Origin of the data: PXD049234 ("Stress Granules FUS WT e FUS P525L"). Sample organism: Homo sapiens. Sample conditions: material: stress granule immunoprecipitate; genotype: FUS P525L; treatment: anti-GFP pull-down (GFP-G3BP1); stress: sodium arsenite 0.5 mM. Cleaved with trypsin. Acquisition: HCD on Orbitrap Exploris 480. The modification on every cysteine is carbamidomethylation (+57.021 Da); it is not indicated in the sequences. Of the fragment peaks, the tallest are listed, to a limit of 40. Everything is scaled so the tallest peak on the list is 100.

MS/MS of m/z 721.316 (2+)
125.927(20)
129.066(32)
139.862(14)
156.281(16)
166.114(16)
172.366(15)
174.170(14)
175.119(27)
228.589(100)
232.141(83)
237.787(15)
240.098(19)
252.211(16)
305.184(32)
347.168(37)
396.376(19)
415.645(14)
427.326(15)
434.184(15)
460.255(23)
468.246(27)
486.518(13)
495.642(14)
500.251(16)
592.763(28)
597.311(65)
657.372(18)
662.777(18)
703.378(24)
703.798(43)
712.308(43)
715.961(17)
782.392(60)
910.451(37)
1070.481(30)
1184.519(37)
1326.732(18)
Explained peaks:
175.119,y1+
232.141,y2+
240.098,b2-H2O+
347.168,y3+
460.255,y4+
592.763,y10++
597.311,y5+
712.308,prec-H2O++
782.392,y7+
910.451,y8+
1070.481,y9+
1184.519,y10+
Match: EQNCQGQHLDGR
Confidence: near certain
Alternative assignments: none
Elemental formula: C55H88N22O22S | Calculated mass: 1440.6164 Da | Bond coverage: 9 of 11 | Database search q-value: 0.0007 | From protein: Centrosome-associated protein ALMS1 (ALMS1, Q8TCU4) | Position in protein: 4003-4014 | Stretches of unproven order: E1-Q2, G6-Q7